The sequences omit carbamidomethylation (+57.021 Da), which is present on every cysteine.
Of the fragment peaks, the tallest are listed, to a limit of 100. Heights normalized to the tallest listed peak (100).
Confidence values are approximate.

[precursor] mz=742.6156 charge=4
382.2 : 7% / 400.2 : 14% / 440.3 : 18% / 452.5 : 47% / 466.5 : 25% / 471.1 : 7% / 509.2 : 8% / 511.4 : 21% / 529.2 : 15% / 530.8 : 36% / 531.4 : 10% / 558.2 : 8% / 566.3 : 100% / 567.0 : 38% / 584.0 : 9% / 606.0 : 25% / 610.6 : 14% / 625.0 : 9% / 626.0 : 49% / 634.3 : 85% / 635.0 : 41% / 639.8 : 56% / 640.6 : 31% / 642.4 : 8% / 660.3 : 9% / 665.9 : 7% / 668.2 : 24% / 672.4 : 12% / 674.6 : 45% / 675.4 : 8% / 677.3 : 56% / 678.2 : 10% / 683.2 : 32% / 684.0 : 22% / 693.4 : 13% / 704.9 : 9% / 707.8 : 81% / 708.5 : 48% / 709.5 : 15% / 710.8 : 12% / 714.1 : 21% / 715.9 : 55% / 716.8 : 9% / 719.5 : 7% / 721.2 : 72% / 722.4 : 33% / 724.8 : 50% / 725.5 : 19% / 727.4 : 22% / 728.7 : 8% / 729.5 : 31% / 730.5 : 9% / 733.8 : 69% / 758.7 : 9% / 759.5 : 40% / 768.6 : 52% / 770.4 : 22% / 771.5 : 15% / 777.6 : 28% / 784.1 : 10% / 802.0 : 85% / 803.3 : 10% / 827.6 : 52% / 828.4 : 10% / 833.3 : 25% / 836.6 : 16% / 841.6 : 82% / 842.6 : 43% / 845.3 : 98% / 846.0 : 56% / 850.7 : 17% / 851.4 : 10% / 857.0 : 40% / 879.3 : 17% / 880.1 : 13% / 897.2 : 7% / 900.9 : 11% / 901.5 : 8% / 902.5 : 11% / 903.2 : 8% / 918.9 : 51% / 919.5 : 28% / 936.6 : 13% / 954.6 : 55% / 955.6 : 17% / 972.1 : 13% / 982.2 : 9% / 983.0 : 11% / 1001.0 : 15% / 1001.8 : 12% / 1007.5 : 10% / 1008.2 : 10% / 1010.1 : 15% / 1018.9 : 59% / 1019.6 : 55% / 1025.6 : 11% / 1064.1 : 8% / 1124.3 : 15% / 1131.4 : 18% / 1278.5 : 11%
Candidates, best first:
1) DFHALHPIEAFSTSFGGGAALACVAGHAR 99%
Calculated mass: 2966.4246 Da
Mass error: +2.9 ppm
Explained intensity: 39%
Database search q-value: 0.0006
Measured neutral mass: 2966.433 Da
Assigned peaks: b3-H2O at 382.2, b3 at 400.2, y4 at 440.3, b8++ at 466.5, b4 at 471.1, y5 at 511.4, b9++ at 530.8, b10++ or b5-H2O at 566.3, y13++ or b17+++ at 606.0, y6 at 610.6, y14++ at 634.3, y15++ at 707.8, b22+++ or b13++ at 733.8, y7 at 770.4, b14++ at 777.6, y17++ at 802.0, y8 at 841.6, y8 isotope at 842.6, y26+++ at 857.0, y19++ at 918.9, b18++ or y9-H2O at 936.6, y9 at 954.6, y9 isotope at 955.6, b19++ at 972.1, b20++ or y10-H2O at 1007.5, y21++ at 1018.9, y10 at 1025.6, b21++ at 1064.1, y23++ at 1124.3

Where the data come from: The sample originates from Oryza sativa. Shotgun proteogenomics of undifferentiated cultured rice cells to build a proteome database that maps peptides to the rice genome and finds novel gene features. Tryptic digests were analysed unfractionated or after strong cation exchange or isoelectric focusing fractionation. Conditions of this sample: material: undifferentiated cultured cells; extract: tryptic digest; fraction: IEF fraction 4. Digestion of the proteins employed trypsin. Spectra were acquired on LTQ Orbitrap. Expect fragment mass errors of up to 0.5 m/z.